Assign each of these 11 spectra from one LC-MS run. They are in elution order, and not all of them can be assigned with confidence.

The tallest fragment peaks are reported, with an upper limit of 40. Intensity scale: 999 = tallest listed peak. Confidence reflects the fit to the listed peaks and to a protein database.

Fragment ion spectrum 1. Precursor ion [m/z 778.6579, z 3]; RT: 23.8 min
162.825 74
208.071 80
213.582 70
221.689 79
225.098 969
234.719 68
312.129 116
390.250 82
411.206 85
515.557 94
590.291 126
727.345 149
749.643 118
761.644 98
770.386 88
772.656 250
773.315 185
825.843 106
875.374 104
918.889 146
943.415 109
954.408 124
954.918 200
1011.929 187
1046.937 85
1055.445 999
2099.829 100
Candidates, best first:
  SHSDASVGSHSSTESEHGSSSPR with a sodium ion in place of a proton (+21.982 Da); the site is not settled (confidence 40%)
Measured neutral mass: 2332.952 Da
Peak labels: b2 225.098, b3 312.129, y6 590.291, y7 727.345, y22^3 749.643, p-H2O^3 772.656, y16^2 825.843, y17^2 875.374, y18^2 918.889, y9 943.415, y19^2 954.408, y19^2 iso1 954.918, y20^2 1011.929, y21-NH3^2 1046.937, y21^2 1055.445

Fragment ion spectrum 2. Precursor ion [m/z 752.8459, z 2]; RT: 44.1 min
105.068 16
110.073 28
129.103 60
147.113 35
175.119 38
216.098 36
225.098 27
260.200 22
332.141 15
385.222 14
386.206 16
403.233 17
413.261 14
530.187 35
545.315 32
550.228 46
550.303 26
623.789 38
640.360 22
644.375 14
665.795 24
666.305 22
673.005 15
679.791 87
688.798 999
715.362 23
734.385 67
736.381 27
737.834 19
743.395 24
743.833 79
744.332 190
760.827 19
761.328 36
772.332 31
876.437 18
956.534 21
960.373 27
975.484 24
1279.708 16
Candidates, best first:
  SQYEVMAEQNRK plus a sodium ion in place of a proton (+21.982 Da), site not determined (confidence 40%)
Measured neutral mass: 1503.677 Da
Peak labels: y1-H2O 129.103, y1 147.113, b2 216.098, b4 530.187, y4 545.315, b11^2 679.791, p-H2O^2 743.833, p-NH3^2 744.332, y7 876.437, b8 960.373

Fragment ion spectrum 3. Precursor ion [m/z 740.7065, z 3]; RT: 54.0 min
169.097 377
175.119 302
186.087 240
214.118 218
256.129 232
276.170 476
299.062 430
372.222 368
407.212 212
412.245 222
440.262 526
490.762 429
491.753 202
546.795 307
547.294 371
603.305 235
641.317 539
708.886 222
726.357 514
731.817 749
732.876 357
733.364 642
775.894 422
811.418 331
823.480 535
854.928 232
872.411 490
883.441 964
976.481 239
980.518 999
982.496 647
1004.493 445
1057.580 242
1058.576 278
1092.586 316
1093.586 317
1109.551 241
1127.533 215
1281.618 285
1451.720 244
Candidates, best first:
  RGLDEEATPGTPGDPARPPASK with an M+1 precursor (confidence 60%)
Measured neutral mass: 2219.098 Da (M+1 peak)
Peak labels: y8^2 412.245, y11^2 546.795, y11^2 iso1 547.294, b13^2 641.317, y8 823.480, b8 872.411, y11 1092.586, y11 iso1 1093.586, b11 1127.533, b13 1281.618

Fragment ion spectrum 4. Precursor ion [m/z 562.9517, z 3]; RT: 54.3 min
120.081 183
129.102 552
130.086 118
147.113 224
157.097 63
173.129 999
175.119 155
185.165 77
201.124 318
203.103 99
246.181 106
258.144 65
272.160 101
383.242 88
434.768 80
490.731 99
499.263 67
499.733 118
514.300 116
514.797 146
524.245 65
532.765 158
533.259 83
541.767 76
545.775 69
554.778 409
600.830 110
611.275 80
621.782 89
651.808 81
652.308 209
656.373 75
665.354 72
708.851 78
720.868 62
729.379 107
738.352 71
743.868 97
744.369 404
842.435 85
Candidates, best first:
  TVAIHSDVDASSVHVK plus a sodium ion in place of a proton (+21.982 Da), site not determined (confidence 40%)
Measured neutral mass: 1685.833 Da
Peak labels: y1-H2O 129.102, y1-NH3 130.086, y1 147.113, a2 173.129, b2 201.124, y2 246.181, b3 272.160, y3 383.242, y12^2 651.808, y6 656.373, y14^2 743.868

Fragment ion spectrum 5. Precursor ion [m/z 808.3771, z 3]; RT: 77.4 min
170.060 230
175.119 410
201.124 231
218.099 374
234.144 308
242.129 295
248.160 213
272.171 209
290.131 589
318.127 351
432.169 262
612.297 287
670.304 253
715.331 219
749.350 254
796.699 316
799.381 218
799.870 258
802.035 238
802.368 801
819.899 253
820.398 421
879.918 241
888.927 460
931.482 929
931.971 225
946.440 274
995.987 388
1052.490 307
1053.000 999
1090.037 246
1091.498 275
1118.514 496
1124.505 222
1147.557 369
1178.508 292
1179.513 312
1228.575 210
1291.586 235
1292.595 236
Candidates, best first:
  WMNVDHPIHLGDEQHSQYSK with an M+2 precursor (confidence 90%)
PTMs: none; Intensity explained: 47%; Measured neutral mass: 2422.109 Da (M+2 peak)
Peak labels: y2 234.144, a2 290.131, b2 318.127, b3 432.169, y5 612.297, y6 749.350, p-NH3^3 802.035, p-NH3^3 iso1 802.368, y14^2 819.899, y14^2 iso1 820.398, y15-NH3^2 879.918, y18^2 1052.490, y18^2 iso1 1053.000, y10 1178.508, y10 iso1 1179.513, y11 1291.586, y11 iso1 1292.595

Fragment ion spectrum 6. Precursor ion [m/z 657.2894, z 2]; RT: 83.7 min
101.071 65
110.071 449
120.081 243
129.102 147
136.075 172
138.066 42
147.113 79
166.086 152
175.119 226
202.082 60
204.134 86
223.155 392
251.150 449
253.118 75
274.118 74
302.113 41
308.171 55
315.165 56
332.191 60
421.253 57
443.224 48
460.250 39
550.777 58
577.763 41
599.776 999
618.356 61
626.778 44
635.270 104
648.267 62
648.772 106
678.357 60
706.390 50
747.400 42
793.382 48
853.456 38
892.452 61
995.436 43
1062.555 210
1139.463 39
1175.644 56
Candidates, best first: no confident match
Measured neutral mass: 1312.564 Da

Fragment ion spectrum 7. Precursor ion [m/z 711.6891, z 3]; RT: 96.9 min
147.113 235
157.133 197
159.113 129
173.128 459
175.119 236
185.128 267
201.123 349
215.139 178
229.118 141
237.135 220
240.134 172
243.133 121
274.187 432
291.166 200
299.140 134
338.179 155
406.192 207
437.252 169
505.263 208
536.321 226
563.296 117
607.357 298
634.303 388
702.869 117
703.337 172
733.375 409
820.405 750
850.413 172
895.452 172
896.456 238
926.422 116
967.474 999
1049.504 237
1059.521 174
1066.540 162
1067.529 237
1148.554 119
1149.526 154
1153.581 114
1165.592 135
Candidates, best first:
  VHTVVASNN[+0.9840]GSVFSVEVDGSK (confidence 80%)
  VHTVVASN[+0.9840]NGSVFSVEVDGSK (confidence 20%)
Measured neutral mass: 2132.045 Da
Peak labels (first sequence): y1 147.113, int TV-CO 173.128, int TV 201.123, int VE 229.118, b2 237.135, y3 291.166, b3 338.179, y4 406.192, b4 437.252, y5 505.263, b5 536.321, b6 607.357, y6 634.303, y7 733.375, y8 820.405, y9 967.474, b11-H2O 1049.504, y10 1066.540, y11 1153.581

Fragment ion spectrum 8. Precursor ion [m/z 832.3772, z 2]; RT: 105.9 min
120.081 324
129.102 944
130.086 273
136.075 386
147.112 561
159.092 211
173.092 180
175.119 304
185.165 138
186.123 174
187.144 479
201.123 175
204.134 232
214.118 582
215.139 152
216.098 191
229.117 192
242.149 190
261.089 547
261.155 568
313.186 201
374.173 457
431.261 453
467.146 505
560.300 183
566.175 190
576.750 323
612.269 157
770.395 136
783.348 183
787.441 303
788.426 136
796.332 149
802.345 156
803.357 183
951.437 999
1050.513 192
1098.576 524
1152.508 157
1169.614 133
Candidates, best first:
  VNVEAPDVNLEGLGGK + an iron(III) ion in place of three protons (+52.911 Da) (site open) (confidence 90%)
Measured neutral mass: 1662.740 Da
Peak labels: y1-H2O 129.102, y1-NH3 130.086, y1 147.112, a2 186.123, y2 204.134, b2 214.118, y3 261.155, b3 313.186, y5 431.261, y6 560.300, b5 566.175, y8-NH3 770.395, y11 1098.576, y12 1169.614

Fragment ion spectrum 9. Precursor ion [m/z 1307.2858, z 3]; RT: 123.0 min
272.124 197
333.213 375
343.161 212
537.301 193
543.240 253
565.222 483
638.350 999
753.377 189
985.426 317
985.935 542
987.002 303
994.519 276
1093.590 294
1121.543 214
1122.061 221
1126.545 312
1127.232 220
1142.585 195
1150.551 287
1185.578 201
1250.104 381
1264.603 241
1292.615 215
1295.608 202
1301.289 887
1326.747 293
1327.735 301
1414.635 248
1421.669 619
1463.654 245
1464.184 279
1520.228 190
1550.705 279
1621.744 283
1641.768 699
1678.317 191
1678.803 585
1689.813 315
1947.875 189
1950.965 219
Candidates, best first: unassigned
Measured neutral mass: 3918.836 Da

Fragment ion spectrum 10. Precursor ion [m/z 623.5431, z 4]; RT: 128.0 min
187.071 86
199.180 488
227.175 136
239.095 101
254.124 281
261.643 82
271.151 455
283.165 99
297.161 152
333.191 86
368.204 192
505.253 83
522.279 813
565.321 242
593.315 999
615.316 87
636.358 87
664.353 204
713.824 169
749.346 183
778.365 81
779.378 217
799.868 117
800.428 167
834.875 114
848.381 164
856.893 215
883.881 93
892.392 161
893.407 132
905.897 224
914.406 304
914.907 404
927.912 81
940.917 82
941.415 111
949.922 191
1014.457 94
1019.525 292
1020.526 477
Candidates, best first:
  NRPPGAADNTAWAVMTPQELWK with a calcium ion in place of two protons (+37.947 Da) (unlocalised) (confidence 40%)
Measured neutral mass: 2490.143 Da
Peak labels: int AD 187.071, b2-NH3 254.124, b5^2 261.643, b2 271.151, b6^2 297.161, y2 333.191, b3 368.204, b5-NH3 505.253, b5 522.279, a6 565.321, b6 593.315, a7 636.358, b7 664.353, y11^2 713.824, y12^2 749.346, b8 779.378, y13^2 799.868, y14-NH3^2 848.381, y14^2 856.893, y15-NH3^2 905.897, y15^2 914.406, y15^2 iso1 914.907, y16-H2O^2 940.917, y16-NH3^2 941.415, y16^2 949.922

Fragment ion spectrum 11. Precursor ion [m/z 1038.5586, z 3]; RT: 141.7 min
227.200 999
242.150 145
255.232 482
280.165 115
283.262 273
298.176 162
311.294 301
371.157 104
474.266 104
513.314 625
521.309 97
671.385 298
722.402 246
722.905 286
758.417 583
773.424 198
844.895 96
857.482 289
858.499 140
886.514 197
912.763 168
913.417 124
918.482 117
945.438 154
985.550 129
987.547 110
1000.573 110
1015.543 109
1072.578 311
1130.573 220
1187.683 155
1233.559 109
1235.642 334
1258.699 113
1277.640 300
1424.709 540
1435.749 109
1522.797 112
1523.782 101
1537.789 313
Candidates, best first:
  FRQIEVLTTVANAFSSLYSQVSGTPLQR with an M+1 precursor (confidence 98%)
PTMs: none; Intensity explained: 45%; Measured neutral mass: 3112.654 Da (M+1 peak)
Peak labels: int QI 242.150, y4 513.314, y6 671.385, b13^2 722.402, b13^2 iso1 722.905, y7 758.417, b6 773.424, y8 857.482, b7 886.514, y9 985.550, b8 987.547, y10 1072.578, b10 1187.683, y11 1235.642, b11 1258.699, y13 1435.749, y14 1522.797

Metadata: Species listed for the study: Homo sapiens and Mus musculus. The enzyme used for digestion was trypsin. Spectrometer: Q Exactive.